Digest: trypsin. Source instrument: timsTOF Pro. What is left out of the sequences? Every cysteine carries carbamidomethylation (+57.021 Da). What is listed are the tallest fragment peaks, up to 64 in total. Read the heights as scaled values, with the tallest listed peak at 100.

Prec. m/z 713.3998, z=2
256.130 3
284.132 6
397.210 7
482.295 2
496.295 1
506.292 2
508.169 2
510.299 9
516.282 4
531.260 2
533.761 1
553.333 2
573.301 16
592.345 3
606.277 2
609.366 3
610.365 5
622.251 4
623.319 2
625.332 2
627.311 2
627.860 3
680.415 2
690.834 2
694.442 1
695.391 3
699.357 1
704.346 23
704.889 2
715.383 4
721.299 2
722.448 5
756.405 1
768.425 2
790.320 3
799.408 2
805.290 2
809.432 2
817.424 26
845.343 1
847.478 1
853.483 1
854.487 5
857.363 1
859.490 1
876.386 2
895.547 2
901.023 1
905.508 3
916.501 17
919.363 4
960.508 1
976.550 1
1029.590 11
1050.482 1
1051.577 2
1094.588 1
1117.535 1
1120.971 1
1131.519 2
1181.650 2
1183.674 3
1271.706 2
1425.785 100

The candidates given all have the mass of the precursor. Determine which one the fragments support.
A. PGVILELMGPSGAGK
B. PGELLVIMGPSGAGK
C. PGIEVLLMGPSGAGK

Pick B, PGELLVIMGPSGAGK. Ion matches (b and y): 9 for A, 13 for B and 11 for C.

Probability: 99%
Explained peaks:
1425.785  p
817.424  y9
704.346  y8
916.501  y10
573.301  y7
1029.590  y11
510.299  b5
397.210  b4
722.448  b7
516.282  y6
256.130  a3
609.366  b6
799.408  y9-H2O
704.889  p-NH3++
1271.706  y13
506.292  y11-H2O++
853.483  b8
1094.588  b11